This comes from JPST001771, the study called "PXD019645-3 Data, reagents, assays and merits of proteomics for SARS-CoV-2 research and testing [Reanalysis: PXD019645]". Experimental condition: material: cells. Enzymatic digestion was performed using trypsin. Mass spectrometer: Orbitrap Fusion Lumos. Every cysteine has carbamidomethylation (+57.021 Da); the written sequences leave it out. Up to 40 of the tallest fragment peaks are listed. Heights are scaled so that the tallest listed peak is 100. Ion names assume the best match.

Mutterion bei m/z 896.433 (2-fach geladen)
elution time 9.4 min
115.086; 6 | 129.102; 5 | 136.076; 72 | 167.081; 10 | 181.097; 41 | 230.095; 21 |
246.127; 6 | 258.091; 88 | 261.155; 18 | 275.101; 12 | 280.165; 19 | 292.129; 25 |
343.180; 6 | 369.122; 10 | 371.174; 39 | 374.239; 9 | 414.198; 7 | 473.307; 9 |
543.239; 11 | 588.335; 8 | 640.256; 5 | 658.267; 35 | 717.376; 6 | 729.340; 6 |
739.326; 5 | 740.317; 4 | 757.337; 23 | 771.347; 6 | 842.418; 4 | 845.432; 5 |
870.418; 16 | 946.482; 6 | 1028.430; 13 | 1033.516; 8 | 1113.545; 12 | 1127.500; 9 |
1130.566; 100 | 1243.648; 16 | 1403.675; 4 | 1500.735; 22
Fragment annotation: 129.102 (y1-18), 136.076 (Y immonium), 230.095 (PC-28 internal), 258.091 (PC internal), 261.155 (y2), 275.101 (b2-17), 292.129 (b2), 371.174 (b3-18), 374.239 (y3), 414.198 (PSTQ internal), 473.307 (y4), 543.239 (PSTQE internal), 588.335 (y5), 658.267 (PSTQED internal), 717.376 (y6), 845.432 (y7), 946.482 (y8), 1033.516 (y9), 1113.545 (y10-17), 1130.566 (y10), 1243.648 (y11), 1403.675 (y12), 1500.735 (y13)
Sequences that fit:
- YQPCLPSTQEDVINK (99%)
Modified residues: only the fixed ones
Molecular formula: C77H122N20O27S
Monoisotopic mass: 1790.8509 Da
Matched intensity: 74%
Cleavages seen: 12 of 14
Precursor neutral mass: 1790.851 Da
Order not fixed by the main ion series: Y1-Q2, N14-K15